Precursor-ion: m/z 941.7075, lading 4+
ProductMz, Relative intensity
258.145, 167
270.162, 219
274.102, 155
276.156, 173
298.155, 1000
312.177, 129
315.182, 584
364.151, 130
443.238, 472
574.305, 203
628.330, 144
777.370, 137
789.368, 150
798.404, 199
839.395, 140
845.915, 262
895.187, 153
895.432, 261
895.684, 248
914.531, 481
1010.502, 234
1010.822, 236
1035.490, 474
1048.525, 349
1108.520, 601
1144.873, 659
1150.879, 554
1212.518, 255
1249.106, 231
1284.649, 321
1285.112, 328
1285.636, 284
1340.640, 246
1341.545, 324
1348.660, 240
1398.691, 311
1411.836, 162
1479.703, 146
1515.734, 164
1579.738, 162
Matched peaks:
276.16 y2 +EK
777.37 y6
1048.53 y9 +TGL
574.31 y10²⁺ +V
789.37 y14²⁺
845.92 y15²⁺ +L
1035.49 y18²⁺ +YTD
1249.11 y22²⁺
1284.65 y23²⁺ +A
1348.66 y24²⁺ +Q
1479.70 y26²⁺ +YV
1010.50 y27³⁺ +A
1579.74 y28²⁺ +E
895.19 y31⁴⁺ +KQY
315.18 b2 +WK
443.24 b3 +Q
258.15 y2-H2O
298.16 b2-NH3
364.15 int. YEA
895.43 y31⁴⁺ 13C
895.68 y31⁴⁺ 13C2
Ranking: {"WKQYEAYVQALEGKYTDLNSNDVTGLRESEEK": 0.90}
Molecular formula: C165H251N43O58
Calculated mass: 3762.8013 Da
Share of listed intensity explained: 52%
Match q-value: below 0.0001
Protein: Pre-mRNA-splicing regulator WTAP (Wtap, Q9ER69)
Organism: Mus musculus
Precursor neutral mass: 3762.801 Da

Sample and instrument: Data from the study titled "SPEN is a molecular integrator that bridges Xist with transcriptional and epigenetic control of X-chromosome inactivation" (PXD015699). Organism of origin: Mus musculus. Sample conditions: material: nuclear extract; extract: GFP-trap immunoprecipitate. Proteins were proteolysed with trypsin. Measured on Q Exactive HF-X (HCD).